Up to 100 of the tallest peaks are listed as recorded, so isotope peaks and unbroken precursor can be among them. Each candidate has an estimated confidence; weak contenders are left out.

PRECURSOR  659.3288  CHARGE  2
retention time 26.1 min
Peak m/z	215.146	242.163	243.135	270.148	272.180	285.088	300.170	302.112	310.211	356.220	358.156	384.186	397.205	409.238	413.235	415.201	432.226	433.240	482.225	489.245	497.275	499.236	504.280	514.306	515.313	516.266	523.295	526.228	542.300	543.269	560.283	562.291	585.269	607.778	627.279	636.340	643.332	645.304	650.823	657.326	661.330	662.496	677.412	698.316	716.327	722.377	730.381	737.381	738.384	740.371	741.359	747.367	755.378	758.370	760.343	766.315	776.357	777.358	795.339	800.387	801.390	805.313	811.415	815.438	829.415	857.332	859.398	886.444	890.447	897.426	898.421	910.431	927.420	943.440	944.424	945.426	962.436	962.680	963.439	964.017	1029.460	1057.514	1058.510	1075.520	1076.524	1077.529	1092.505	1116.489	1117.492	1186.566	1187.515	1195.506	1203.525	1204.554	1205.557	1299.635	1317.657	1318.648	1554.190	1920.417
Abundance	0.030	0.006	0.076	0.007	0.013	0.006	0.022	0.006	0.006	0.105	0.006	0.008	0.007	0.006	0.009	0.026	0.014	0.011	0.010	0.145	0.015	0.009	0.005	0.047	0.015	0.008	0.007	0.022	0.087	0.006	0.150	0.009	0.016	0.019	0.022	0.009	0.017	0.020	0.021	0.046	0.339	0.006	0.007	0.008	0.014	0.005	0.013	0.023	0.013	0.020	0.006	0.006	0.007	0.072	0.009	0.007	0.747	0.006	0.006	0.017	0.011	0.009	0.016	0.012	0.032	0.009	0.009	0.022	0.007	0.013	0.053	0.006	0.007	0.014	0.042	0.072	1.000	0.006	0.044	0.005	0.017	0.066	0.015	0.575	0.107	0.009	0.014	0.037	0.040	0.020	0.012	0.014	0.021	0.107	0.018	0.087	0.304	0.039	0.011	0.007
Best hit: LQ(deam)IWDTAGQER (0.80); else IQ(deam)IWDTAGQER (0.10)
Leucine and isoleucine cannot be told apart here.
Fragment annotation for the first candidate:
* 243.135 = b2
* 300.170 = internal IW
* 356.220 = b3
* 415.201 = y3-NH3
* 432.226 = y3
* 489.245 = y4
* 514.306 = a4
* 515.313 = a4 iso1
* 542.300 = b4
* 560.283 = y5
* 650.823 = prec-NH3²⁺
* 657.326 = b5
* 661.330 = y6
* 730.381 = a6
* 740.371 = b6-H2O
* 741.359 = b6-NH3
* 758.370 = b6
* 776.357 = y7
* 777.358 = y7 iso1
* 829.415 = b7
* 886.444 = b8
* 944.424 = y8-H2O
* 962.436 = y8
* 963.439 = y8 iso1
* 1057.514 = y9-H2O
* 1058.510 = y9-H2O iso1
* 1075.520 = y9
* 1076.524 = y9 iso1
* 1077.529 = y9 iso2
* 1186.566 = y10-H2O
* 1204.554 = y10
* 1205.557 = y10 iso1
* 1317.657 = prec

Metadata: The sample derives from Phytophthora nicotianae. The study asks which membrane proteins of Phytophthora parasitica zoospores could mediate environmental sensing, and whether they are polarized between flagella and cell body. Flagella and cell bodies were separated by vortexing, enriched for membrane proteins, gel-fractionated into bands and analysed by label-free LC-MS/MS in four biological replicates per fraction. The sample: material: zoospore flagella membrane fraction; time: zoospore stage; medium: V8 liquid medium, then 2% water agar for 7 days, zoospores released in water; extract: membrane-enriched (Mem-PER), SDS-PAGE gel band in-gel tryptic digest. Protease for the digest: trypsin. Instrument | timsTOF Pro.